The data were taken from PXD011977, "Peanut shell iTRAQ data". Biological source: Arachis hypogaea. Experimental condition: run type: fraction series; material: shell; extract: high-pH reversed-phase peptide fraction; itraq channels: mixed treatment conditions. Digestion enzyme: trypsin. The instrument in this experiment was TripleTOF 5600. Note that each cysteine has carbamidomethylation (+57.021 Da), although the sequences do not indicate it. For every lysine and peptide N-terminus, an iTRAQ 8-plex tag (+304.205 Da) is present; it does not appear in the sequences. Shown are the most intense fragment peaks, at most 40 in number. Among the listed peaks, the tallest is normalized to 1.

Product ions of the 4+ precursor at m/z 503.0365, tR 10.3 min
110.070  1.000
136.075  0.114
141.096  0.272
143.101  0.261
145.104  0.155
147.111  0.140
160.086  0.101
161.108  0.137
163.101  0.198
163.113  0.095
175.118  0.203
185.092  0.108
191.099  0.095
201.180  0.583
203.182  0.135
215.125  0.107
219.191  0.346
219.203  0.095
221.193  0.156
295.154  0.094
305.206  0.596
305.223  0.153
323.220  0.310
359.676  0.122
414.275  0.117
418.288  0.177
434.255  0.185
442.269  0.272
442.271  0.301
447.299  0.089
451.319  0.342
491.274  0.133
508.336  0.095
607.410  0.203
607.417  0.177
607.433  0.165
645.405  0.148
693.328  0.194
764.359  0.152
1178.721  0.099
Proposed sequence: HM[+15.9949]EIITEIDKR, 0.99
Chemical formula: C73[13C]14H149N23[15N]2O26S
Calculated monoisotopic mass: 2008.1237 Da
Mass error: -3.4 ppm
Share of listed intensity explained: 25%
Cleavages seen: 6 of 10
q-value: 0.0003
Peak labels:
110.070  1.000 imm H
136.075  0.114 ?
141.096  0.272 ?
143.101  0.261 ?
145.104  0.155 ?
147.111  0.140 ?
160.086  0.101 ?
161.108  0.137 ?
163.101  0.198 ?
163.113  0.095 ?
175.118  0.203 y1
185.092  0.108 ?
191.099  0.095 ?
201.180  0.583 ?
203.182  0.135 ?
215.125  0.107 ?
219.191  0.346 ?
219.203  0.095 ?
221.193  0.156 ?
295.154  0.094 b2(2+)
305.206  0.596 ?
305.223  0.153 ?
323.220  0.310 ?
359.676  0.122 b3(2+)
414.275  0.117 a1
418.288  0.177 ?
434.255  0.185 ?
442.269  0.272 ?
442.271  0.301 b1
447.299  0.089 ?
451.319  0.342 ?
491.274  0.133 ?
508.336  0.095 ?
607.410  0.203 ?
607.417  0.177 y2
607.433  0.165 ?
645.405  0.148 ?
693.328  0.194 ?
764.359  0.152 ?
1178.721  0.099 y7